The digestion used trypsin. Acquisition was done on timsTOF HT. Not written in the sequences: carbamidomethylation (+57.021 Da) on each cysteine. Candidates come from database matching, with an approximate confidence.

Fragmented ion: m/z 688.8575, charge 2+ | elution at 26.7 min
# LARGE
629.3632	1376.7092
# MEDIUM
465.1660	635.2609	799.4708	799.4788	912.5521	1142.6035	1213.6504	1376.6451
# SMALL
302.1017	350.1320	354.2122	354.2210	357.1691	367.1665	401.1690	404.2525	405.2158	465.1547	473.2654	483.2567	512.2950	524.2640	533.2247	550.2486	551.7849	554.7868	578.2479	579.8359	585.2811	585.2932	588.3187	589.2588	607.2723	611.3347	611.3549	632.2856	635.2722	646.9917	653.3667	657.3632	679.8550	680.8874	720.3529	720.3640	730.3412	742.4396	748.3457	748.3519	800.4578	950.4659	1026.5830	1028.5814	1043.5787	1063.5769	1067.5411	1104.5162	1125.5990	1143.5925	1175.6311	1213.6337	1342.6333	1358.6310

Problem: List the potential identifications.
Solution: YADDLGIPQKEK 0.99

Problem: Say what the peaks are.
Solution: y3 +KEK (404.2525) | y5 +PQ (629.3632) | y6 +I (742.4396) | y7 +G (799.4708) | y8 +L (912.5521) | y10 +DD (1142.6035) | y11 +A (1213.6504) | b3 +YAD (350.1320) | b4 +D (465.1660) | b5 +L (578.2479) | b6 +G (635.2722) | b7 +I (748.3519) | y5-H2O (611.3549) | y10-NH3 (1125.5990) | b7-H2O (730.3412) | a5 (550.2486) | a6 (607.2723) | prec-H2O 2+ (679.8550) | prec (1376.7092) | int. ADD (302.1017) | int. PQK (354.2122) | int. DDLG (401.1690) | int. PQKE (483.2567)

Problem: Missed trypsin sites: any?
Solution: The enzyme failed to cut after K10, giving a count of 1.

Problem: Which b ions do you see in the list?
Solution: b3, b4, b5, b6 and b7.